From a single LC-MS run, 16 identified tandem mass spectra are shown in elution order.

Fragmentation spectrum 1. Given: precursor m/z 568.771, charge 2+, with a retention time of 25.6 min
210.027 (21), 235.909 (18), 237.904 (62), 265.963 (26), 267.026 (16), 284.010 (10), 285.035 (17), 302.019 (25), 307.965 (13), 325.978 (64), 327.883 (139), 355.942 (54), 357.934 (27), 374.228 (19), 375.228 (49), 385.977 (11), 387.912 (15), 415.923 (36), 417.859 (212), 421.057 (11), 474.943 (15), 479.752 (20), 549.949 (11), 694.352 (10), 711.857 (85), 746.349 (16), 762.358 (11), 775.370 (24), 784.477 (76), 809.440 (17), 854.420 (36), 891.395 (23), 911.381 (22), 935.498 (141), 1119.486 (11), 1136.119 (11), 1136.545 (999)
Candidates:
  NRSEQFEAR (prob. 90%)
Backbone bonds with an ion: 2 of 8 | Protein match: Phosphoribosylformylglycinamidine synthase (purL, Q3KHL4) | Residues whose order the peaks leave open: N1-F6, A8-R9
Annotated peaks:
* 1136.545 = prec+
* 891.395 = b7+
* 762.358 = b6+

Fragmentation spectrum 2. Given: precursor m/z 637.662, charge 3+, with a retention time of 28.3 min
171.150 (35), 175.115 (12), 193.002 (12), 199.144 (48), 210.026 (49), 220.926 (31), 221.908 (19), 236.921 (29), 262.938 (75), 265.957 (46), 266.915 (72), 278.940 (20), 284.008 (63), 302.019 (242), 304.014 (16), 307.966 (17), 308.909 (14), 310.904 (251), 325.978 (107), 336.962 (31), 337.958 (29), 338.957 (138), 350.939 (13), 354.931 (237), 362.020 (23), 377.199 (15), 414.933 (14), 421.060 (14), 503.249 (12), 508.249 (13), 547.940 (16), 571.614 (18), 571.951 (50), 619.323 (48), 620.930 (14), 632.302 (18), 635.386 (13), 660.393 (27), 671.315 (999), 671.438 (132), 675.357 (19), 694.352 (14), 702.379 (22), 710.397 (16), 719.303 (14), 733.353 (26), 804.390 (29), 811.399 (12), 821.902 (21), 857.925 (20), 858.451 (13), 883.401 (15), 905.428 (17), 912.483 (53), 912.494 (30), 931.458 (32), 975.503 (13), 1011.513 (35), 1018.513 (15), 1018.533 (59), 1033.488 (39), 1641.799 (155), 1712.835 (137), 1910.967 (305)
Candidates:
  VVAPEQGQYKHQTSNPK (prob. 90%)
Backbone bonds with an ion: 4 of 16 | Residues whose order the peaks leave open: P4-K10, Q12-K17
Annotated peaks:
* 1910.967 = prec+
* 1641.799 = y14+
* 1712.835 = y15+
* 619.323 = b11++
* 199.144 = b2+
* 171.150 = a2+
* 571.614 = y15+++
* 547.940 = y14+++
* 811.399 = y7+

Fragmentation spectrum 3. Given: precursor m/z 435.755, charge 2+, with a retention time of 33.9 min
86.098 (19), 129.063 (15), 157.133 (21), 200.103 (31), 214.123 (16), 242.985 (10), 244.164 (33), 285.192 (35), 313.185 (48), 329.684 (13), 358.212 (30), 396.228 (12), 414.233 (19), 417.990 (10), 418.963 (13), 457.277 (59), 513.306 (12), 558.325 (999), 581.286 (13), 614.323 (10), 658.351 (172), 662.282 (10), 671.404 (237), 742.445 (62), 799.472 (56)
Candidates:
  AGAITVNPK (prob. 99%)
Backbone bonds with an ion: 7 of 8 | Residues whose order the peaks leave open: P8-K9
Annotated peaks:
* 558.325 = y5+
* 671.404 = y6+
* 742.445 = y7+
* 457.277 = y4+
* 799.472 = y8+
* 313.185 = b4+
* 285.192 = a4+
* 244.164 = y2+
* 200.103 = b3+
* 358.212 = y3+
* 414.233 = b5+
* 86.098 = immonium L/I
* 129.063 = b2+
* 396.228 = b5-H2O+
* 513.306 = b6+

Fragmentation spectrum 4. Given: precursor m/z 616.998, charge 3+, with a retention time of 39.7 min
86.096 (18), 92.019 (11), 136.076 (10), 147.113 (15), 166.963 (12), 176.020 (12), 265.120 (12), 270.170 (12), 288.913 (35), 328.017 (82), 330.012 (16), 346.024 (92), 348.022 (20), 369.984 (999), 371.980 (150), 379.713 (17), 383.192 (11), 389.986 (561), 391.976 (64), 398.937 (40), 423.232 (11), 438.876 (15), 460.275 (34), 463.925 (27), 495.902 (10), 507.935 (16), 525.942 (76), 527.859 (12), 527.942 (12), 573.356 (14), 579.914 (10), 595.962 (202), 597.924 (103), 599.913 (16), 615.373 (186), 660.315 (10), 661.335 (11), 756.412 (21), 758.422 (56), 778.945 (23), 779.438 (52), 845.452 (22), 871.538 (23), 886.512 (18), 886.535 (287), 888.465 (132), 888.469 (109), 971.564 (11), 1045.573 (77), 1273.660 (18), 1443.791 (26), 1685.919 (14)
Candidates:
  YEITENKTNRPVASVK (prob. 90%)
Backbone bonds with an ion: 5 of 15 | Residues whose order the peaks leave open: T4-K7, T8-V15
Annotated peaks:
* 1443.791 = y13+
* 778.945 = y14++
* 86.096 = immonium L/I
* 147.113 = y1+
* 1685.919 = y15+
* 265.120 = a2+
* 971.564 = y9+
* 136.076 = immonium Y

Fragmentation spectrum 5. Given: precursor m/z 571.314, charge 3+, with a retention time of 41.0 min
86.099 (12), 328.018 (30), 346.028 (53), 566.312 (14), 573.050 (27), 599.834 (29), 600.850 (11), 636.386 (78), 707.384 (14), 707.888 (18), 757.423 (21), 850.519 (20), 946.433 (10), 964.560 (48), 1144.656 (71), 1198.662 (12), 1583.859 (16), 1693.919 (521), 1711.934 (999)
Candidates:
  QAVTNPHNTLYAVKR (prob. 90%)
Backbone bonds with an ion: 6 of 14 | Protein match: Chaperone protein DnaK (dnaK, C3K275) | Residues whose order the peaks leave open: A2-V3, T4-N5, P6-H7, T9-L10, Y11-R15
Annotated peaks:
* 1711.934 = prec+
* 636.386 = y5+
* 964.560 = y8+
* 599.834 = y10++
* 850.519 = y7+
* 707.888 = y12++ M+1
* 1583.859 = y14+
* 707.384 = y12++
* 1198.662 = y10+
* 86.099 = immonium L/I
* 946.433 = b9-NH3+

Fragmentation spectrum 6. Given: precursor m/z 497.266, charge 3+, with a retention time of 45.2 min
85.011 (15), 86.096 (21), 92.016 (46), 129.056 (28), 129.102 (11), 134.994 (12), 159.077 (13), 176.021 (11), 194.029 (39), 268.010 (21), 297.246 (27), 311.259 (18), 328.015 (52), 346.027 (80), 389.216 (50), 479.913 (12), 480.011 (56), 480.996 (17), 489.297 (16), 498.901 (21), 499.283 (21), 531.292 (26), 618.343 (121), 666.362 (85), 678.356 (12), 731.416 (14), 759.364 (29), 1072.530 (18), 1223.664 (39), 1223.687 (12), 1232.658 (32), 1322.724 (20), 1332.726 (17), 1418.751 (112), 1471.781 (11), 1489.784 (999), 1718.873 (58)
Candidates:
  ASVERDTLETQIK (prob. 99%)
Backbone bonds with an ion: 6 of 12 | Protein match: Imidazoleglycerol-phosphate dehydratase (hisB, Q3KJI9) | Residues whose order the peaks leave open: E4-T7, T10-K13
Annotated peaks:
* 1489.784 = prec+
* 618.343 = y5+
* 1418.751 = y12+
* 666.362 = y11++
* 1232.658 = y10+
* 759.364 = b7+
* 86.096 = immonium L/I
* 489.297 = y4+
* 731.416 = y6+
* 159.077 = b2+
* 129.102 = y1-H2O+

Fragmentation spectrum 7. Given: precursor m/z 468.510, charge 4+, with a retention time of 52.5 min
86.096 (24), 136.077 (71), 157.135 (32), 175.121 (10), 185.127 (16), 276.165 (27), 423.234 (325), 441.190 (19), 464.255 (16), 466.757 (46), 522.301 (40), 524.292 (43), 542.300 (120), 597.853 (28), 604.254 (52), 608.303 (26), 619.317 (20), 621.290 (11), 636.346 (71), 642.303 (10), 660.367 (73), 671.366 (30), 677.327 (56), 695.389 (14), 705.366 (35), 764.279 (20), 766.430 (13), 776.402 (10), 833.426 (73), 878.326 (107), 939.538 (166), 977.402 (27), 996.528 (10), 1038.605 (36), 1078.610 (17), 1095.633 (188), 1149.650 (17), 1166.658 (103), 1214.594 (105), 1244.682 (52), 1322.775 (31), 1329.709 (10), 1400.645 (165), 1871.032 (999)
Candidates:
  RVGGATYQVPVEVRPSR (prob. 90%)
Backbone bonds with an ion: 5 of 16 | Residues whose order the peaks leave open: R1-T6, P10-S16
Annotated peaks:
* 1871.032 = prec+
* 939.538 = y8+
* 542.300 = b6+
* 1166.658 = y10+
* 833.426 = b8+
* 136.077 = immonium Y
* 466.757 = b9++
* 524.292 = b6-H2O+
* 1038.605 = y9+
* 705.366 = b7+
* 1149.650 = y10-NH3+
* 464.255 = prec-NH3++++
* 175.121 = y1+
* 1329.709 = y11+

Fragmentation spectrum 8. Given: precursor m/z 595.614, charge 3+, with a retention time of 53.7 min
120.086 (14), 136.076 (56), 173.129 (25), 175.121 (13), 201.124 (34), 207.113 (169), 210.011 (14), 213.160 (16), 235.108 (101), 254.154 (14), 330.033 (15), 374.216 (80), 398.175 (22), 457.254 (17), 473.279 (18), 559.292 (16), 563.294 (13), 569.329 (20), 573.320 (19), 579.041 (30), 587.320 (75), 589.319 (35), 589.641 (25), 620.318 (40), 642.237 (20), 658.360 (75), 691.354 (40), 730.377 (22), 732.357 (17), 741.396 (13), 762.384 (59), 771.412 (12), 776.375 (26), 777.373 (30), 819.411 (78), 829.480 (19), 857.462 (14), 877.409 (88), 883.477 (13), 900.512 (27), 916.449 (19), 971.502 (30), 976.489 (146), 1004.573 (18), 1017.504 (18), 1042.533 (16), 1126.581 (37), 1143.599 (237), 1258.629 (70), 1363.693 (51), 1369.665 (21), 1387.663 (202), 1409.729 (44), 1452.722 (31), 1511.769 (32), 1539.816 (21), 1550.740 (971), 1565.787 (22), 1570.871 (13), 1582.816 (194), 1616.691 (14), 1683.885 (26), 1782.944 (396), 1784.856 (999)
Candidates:
  SFYEDPARPYGVNNR (prob. 99%)
Backbone bonds with an ion: 7 of 14 | Residues whose order the peaks leave open: S1-F2, P6-R8, P9-Y10, G11-N14
Annotated peaks:
* 1550.740 = y13+
* 1143.599 = y10+
* 1387.663 = y12+
* 207.113 = a2+
* 235.108 = b2+
* 819.411 = y7+
* 1258.629 = y11+
* 136.076 = immonium Y
* 1126.581 = y10-NH3+
* 398.175 = b3+
* 1369.665 = y12-H2O+
* 642.237 = b5+
* 559.292 = y5+
* 175.121 = y1+

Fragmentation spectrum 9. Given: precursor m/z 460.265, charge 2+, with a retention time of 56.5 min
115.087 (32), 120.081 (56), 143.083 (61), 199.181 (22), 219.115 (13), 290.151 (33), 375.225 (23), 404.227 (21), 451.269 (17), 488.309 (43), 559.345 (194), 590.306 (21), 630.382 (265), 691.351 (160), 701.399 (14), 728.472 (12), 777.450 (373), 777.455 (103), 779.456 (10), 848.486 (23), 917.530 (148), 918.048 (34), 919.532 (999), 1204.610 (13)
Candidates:
  AAFAAIVEK (prob. 99%)
Backbone bonds with an ion: 6 of 8 | Protein match: Large ribosomal subunit protein bL20 (rplT, Q3KEX9) | Residues whose order the peaks leave open: V7-K9
Annotated peaks:
* 919.532 = prec+
* 777.450 = y7+
* 630.382 = y6+
* 559.345 = y5+
* 143.083 = b2+
* 120.081 = immonium F
* 488.309 = y4+
* 290.151 = b3+
* 115.087 = a2+
* 848.486 = y8+
* 375.225 = y3+
* 219.115 = int AF

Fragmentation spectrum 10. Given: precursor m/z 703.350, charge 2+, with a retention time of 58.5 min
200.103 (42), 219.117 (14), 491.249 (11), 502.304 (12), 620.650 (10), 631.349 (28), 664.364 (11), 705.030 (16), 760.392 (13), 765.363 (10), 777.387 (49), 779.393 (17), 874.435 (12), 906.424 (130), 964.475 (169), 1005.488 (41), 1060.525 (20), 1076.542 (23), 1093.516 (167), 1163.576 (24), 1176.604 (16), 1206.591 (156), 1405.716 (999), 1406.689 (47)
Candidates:
  AQIEGGADFAEVAK (prob. 90%)
Backbone bonds with an ion: 5 of 13 | Residues whose order the peaks leave open: A1-Q2, G5-A7, F9-K14
Annotated peaks:
* 964.475 = y10+
* 1093.516 = y11+
* 1206.591 = y12+
* 200.103 = b2+
* 779.393 = y7+
* 664.364 = y6+

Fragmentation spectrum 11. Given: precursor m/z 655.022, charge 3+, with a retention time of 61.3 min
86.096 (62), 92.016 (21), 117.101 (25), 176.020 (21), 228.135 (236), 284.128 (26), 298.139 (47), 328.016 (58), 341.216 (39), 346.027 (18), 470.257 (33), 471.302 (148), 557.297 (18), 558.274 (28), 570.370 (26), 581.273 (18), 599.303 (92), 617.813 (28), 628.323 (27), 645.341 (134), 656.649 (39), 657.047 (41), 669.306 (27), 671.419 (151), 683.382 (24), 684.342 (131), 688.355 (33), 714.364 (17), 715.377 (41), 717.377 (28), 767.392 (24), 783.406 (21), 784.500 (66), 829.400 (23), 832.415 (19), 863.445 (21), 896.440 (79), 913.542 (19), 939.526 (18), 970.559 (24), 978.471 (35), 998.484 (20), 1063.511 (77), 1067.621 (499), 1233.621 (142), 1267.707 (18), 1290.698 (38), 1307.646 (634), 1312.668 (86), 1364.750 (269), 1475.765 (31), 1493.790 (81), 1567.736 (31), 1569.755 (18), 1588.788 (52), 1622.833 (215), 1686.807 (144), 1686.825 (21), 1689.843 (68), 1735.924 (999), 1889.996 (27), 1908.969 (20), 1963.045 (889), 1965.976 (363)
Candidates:
  VQLEEPAEPGEITVPARK (prob. 99%)
Backbone bonds with an ion: 13 of 17 | Residues whose order the peaks leave open: V1-Q2, P15-K18
Annotated peaks:
* 1735.924 = y16+
* 1963.045 = prec+
* 1067.621 = y10+
* 1364.750 = y13+
* 228.135 = b2+
* 1622.833 = y15+
* 671.419 = y6+
* 471.302 = y4+
* 599.303 = b5+
* 1493.790 = y14+
* 896.440 = b8+
* 784.500 = y7+
* 86.096 = immonium L/I
* 298.139 = int EPA
* 341.216 = b3+
* 470.257 = b4+
* 1475.765 = y14-H2O+
* 570.370 = y5+
* 970.559 = y9+
* 767.392 = b7+
* 913.542 = y8+
* 1267.707 = y12+

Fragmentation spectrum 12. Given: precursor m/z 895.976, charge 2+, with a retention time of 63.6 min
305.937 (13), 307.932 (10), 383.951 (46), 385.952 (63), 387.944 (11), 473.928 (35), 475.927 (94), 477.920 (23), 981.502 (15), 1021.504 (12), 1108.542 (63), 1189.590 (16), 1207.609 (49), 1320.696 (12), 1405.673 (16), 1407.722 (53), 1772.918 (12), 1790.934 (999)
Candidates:
  GGLGVSIVSTNKGVMTDR (prob. 90%)
Backbone bonds with an ion: 5 of 17 | Protein match: Small ribosomal subunit protein uS8 (rpsH, Q3K602) | Residues whose order the peaks leave open: G1-V5, T10-R18
Annotated peaks:
* 1790.934 = prec+
* 1108.542 = y10+
* 1407.722 = y13+
* 1207.609 = y11+
* 1189.590 = y11-H2O+
* 1021.504 = y9+
* 1320.696 = y12+

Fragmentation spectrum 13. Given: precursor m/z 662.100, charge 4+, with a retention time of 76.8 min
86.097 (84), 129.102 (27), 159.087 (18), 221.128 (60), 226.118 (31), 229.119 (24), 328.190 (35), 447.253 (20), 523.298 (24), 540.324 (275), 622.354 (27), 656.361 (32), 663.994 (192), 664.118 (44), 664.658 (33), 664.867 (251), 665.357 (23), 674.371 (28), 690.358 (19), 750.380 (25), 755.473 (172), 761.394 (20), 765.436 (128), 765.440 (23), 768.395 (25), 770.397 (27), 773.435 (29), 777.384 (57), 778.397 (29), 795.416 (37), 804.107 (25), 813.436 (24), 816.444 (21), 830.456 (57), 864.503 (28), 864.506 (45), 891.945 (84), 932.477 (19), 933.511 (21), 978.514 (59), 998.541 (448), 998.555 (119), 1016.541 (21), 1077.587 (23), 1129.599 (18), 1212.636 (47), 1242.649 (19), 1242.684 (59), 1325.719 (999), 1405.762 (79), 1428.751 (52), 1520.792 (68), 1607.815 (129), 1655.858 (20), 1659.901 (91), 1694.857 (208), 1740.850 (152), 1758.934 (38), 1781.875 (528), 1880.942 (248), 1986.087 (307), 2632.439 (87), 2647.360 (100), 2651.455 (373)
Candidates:
  GLRVNPQVSSSDYLLADPARPFSR (prob. 99%)
Backbone bonds with an ion: 12 of 23 | Residues whose order the peaks leave open: G1-N5, P6-Q7, A16-D17, P18-F22, S23-R24
Annotated peaks:
* 1781.875 = y16+
* 540.324 = b5+
* 1880.942 = y17+
* 1694.857 = y15+
* 1607.815 = y14+
* 765.436 = b7+
* 86.097 = immonium L/I
* 1405.762 = y12+
* 1520.792 = y13+
* 1242.684 = y11+
* 830.456 = y7+
* 864.506 = b8+
* 795.416 = b22+++
* 750.380 = b14-NH3++
* 813.436 = y7-NH3+
* 523.298 = b5-NH3+
* 933.511 = b9-H2O+
* 1016.541 = y9+
* 932.477 = y17-NH3++
* 1129.599 = y10+

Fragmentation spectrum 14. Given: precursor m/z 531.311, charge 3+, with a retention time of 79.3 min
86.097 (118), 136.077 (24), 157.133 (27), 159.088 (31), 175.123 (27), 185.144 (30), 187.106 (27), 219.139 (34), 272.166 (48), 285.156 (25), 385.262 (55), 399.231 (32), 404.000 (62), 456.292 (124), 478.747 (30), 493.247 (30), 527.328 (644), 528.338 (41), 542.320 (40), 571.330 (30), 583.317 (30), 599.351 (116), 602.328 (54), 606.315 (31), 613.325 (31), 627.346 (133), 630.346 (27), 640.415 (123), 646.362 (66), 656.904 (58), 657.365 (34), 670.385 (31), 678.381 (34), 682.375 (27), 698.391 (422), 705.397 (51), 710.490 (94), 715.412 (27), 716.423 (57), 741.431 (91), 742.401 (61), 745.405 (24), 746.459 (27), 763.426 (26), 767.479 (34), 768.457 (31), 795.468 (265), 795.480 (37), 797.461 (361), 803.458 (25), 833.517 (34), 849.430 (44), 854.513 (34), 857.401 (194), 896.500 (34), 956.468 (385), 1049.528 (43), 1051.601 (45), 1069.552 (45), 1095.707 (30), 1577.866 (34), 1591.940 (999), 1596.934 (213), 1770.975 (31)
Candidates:
  LLRESPVVAYFVAK (prob. 90%)
Backbone bonds with an ion: 4 of 13 | Residues whose order the peaks leave open: L1-S5, P6-V7, Y10-K14
Annotated peaks:
* 698.391 = y6+
* 797.461 = y7+
* 795.468 = b7+
* 627.346 = y5+
* 86.097 = immonium L/I
* 599.351 = b5+
* 678.381 = b6-H2O+
* 767.479 = a7+
* 399.231 = y7++
* 136.077 = immonium Y

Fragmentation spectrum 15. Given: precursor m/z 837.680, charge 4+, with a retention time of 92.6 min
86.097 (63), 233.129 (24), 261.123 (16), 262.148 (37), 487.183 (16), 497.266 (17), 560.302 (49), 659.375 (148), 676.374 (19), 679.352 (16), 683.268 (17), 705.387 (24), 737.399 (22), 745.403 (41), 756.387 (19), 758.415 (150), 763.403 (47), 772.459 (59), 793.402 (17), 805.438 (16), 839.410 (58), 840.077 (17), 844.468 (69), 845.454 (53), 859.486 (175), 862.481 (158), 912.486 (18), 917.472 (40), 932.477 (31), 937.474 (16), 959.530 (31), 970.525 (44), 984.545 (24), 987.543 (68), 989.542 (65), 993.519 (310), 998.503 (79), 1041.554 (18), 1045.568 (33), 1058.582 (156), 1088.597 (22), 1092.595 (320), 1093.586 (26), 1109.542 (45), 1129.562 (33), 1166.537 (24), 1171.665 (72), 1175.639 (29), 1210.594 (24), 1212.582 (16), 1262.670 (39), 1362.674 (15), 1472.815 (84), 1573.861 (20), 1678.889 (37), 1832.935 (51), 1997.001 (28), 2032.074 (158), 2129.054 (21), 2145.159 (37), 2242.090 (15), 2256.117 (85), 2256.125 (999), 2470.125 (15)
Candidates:
  AHPSILGSVMVPYYGSDTPLSSVANVTVKDSR (prob. 90%)
Backbone bonds with an ion: 15 of 31 | Protein match: Ribosome-recycling factor (frr, A0A5E6TVF3) | Residues whose order the peaks leave open: A1-G7, P12-Y13, G15-D17, P19-L20, A24-V26, T27-D30, S31-R32
Annotated peaks:
* 1092.595 = b11+
* 993.519 = b10+
* 862.481 = b9+
* 2256.117 = y21+
* 1472.815 = y14+
* 998.503 = y19++
* 844.468 = b9-H2O+
* 989.542 = y9+
* 86.097 = immonium L/I
* 1832.935 = y18+
* 763.403 = b8+
* 745.403 = b8-H2O+
* 1262.670 = y12+
* 262.148 = y2+
* 1175.639 = y11+
* 705.387 = y6+
* 1088.597 = y10+
* 1573.861 = y15+
* 676.374 = b7+
* 497.266 = b10++
* 683.268 = int PYYGSD
* 2242.090 = b22-H2O+

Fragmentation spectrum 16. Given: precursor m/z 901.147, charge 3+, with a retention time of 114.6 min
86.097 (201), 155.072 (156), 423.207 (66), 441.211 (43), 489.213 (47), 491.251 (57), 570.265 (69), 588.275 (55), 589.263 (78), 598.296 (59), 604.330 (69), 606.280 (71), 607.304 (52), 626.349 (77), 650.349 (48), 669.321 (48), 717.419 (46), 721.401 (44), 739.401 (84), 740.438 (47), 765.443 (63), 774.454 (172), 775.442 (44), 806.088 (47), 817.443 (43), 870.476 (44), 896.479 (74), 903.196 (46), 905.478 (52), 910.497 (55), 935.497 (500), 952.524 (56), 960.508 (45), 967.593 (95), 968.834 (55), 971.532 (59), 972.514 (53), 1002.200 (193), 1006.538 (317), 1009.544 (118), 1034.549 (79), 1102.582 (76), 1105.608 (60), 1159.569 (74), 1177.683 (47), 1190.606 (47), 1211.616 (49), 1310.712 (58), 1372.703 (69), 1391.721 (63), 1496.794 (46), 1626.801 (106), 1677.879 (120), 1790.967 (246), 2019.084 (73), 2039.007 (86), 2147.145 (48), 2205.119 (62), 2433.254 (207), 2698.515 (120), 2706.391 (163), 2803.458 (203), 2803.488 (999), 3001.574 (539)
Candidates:
  VGDVALAIGNPFGVGQTVTMGIISATGR (prob. 90%)
Backbone bonds with an ion: 11 of 27 | Residues whose order the peaks leave open: V1-L6, I8-N10, P11-V14, G15-T17, S24-R28
Annotated peaks:
* 1006.538 = y10+
* 86.097 = immonium L/I
* 774.454 = y8+
* 1677.879 = b18-H2O+
* 626.349 = b7+
* 896.479 = y18++
* 604.330 = y6+
* 1391.721 = y14+
* 1105.608 = y11+
* 1310.712 = b14+
* 491.251 = y5+
* 910.497 = b10+
* 905.478 = y9+
* 2147.145 = y22+
* 717.419 = y7+

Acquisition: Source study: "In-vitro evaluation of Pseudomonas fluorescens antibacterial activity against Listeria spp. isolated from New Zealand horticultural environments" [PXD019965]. The biological source of the sample is Pseudomonas fluorescens. Conditions of this sample: material: cells; medium: BHI broth; time: 24 h growth; extract: whole-cell lysate, tryptic digest. Proteins were digested with trypsin. Spectrometer: TripleTOF 6600.